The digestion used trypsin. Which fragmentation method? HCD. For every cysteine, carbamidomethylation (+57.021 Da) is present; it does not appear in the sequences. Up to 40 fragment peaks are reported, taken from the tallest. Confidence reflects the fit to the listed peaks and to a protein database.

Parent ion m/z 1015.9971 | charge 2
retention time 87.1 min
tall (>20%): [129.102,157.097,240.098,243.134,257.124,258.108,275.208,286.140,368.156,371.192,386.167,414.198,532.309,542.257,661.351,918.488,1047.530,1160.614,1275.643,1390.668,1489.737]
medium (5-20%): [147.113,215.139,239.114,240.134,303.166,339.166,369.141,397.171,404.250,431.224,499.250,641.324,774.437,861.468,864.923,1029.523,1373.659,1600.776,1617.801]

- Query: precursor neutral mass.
  Evaluating 2 × (m/z − 1.00728) gives 2029.980 Da.

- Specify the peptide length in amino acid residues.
  17 residues long.

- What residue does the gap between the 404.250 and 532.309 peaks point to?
  The gap equals 128.059 and corresponds to glutamine (Q), which has a residue mass of 128.059.

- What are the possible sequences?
  * [+43.0058]-LEQQVDDLEGSLEQEKK | 99%

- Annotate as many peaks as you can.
  147.11 is y1, 275.21 is y2, 404.25 is y3, 532.31 is y4, 661.35 is y5, 774.44 is y6, 861.47 is y7, 918.49 is y8, 1047.53 is y9, 1160.61 is y10, 1275.64 is y11, 1390.67 is y12, 1489.74 is y13, 1617.80 is y14, 157.10 is b1, 286.14 is b2, 414.20 is b3, 542.26 is b4, 641.32 is b5, 1029.52 is y9-H2O, 1600.78 is y14-NH3, 864.92 is y15-NH3(2+), 397.17 is b3-NH3, 129.10 is a1, 215.14 is internal LE-CO, 240.10 is internal EQ-H2O, 243.13 is internal LE, 257.12 is internal QQ, 258.11 is internal EQ, 368.16 is internal EQQ-H2O, 371.19 is internal LEQ, 386.17 is internal EQQ